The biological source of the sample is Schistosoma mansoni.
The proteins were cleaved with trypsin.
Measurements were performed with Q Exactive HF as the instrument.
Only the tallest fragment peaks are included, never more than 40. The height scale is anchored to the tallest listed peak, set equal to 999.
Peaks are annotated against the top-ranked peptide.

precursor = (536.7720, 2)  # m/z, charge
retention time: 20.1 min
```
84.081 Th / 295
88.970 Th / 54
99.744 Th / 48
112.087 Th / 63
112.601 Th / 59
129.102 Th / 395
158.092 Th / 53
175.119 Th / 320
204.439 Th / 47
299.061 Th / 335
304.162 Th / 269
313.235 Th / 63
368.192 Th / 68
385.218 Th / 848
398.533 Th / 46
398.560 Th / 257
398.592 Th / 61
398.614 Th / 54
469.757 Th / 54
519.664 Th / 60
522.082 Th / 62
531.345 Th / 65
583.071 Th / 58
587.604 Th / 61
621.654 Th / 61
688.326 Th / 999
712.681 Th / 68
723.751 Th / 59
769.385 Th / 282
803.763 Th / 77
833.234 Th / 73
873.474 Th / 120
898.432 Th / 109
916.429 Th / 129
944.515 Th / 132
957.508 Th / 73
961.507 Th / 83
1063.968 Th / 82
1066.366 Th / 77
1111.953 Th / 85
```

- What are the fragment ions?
  688.326 -> y6, 385.218 -> b3, 175.119 -> y1, 769.385 -> b7, 304.162 -> y2, 916.429 -> y8, 898.432 -> b8, 368.192 -> b3-NH3, 112.087 -> R-NH3 immonium, 158.092 -> y1-NH3

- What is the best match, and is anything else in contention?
  RIDPSAEER
Est. probability: 98%

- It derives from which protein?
  Immunoglobulin-binding protein 1 (A0A5K4F7N6), residues 278 to 286.